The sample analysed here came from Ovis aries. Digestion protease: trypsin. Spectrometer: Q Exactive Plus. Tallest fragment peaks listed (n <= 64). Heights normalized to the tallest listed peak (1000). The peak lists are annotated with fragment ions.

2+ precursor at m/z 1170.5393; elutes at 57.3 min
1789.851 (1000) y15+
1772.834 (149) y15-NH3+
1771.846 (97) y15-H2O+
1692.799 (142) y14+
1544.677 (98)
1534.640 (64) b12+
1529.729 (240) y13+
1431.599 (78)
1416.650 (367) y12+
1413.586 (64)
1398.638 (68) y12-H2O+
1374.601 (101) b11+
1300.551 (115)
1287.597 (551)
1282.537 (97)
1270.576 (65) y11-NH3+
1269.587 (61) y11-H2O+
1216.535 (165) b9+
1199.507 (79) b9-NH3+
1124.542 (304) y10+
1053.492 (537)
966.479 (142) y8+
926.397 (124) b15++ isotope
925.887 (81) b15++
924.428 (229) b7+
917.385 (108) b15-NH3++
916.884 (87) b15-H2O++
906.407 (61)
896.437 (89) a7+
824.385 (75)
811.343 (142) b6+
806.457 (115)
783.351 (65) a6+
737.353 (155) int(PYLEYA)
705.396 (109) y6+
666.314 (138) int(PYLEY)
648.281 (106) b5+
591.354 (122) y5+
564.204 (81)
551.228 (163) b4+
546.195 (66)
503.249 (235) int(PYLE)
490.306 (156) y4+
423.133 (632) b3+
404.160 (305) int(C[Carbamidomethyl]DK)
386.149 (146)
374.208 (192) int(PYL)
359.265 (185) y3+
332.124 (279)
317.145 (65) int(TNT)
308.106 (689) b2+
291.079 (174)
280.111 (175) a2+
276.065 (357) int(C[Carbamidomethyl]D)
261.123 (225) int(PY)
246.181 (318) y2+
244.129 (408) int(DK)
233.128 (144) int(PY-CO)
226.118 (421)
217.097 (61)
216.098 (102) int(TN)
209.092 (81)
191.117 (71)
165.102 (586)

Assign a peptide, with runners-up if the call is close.
FC[Carbamidomethyl]DKPYLEYASC[Carbamidomethyl]TNTMIVK (99%)

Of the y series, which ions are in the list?
y2, y3, y4, y5, y6, y8, y10, y12, y13, y14 and y15.

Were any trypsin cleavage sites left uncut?
None present.

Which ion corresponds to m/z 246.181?
The peak at m/z 246.181 is the ion y2+, which here means the last 2 residues (VK), charge 1+.